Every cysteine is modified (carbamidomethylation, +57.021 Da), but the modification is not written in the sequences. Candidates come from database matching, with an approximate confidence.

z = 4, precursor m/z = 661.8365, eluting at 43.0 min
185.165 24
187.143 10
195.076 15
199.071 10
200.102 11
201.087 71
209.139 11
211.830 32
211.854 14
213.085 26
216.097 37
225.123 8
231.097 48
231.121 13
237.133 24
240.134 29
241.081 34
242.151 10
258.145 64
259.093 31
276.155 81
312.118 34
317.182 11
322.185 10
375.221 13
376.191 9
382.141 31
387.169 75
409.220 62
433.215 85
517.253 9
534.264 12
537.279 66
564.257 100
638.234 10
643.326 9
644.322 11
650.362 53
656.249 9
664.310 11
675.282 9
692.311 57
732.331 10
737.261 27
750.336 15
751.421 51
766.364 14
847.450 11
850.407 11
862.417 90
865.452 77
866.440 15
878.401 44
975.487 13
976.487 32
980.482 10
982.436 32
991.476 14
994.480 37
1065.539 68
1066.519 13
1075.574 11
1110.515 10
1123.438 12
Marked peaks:
y3 +SNR: 376.191
y5 +MG: 564.257
y6 +Q: 692.311
y8 +GL: 862.417
y9 +I: 975.487
b3 +REF: 433.215
b4 +T: 534.264
b6 +ES: 750.336
b7 +Q: 878.401
b8 +L: 991.476
y6-NH3: 675.282
b6-H2O: 732.331
Possible identities: {"REFTESQLQEGKHVIGLQMGSNR": 0.90}
Mods: none; Calculated mass: 2643.3187 Da; Precursor mass error: -0.7 ppm; Share of listed intensity explained: 24%; Bond coverage: 10 of 22; From protein: Transgelin (TAGLN, Q01995); Protein positions: 161-183; Protein's organism: Homo sapiens; Order not shown by the fragments: R1-F3, E5-S6, Q9-V14, G16-L17, M19-G20, S21-R23
Another precursor seems to contribute: EEAENTLQSFR/2 at m/z 662.31, with b2 259.093, y2 322.185, y3 409.220, y4 537.279, y5 650.362, y7 865.452

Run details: Sample origin: Homo sapiens. The peptides result from digestion with trypsin. Recorded with HCD fragmentation (instrument: Q Exactive HF).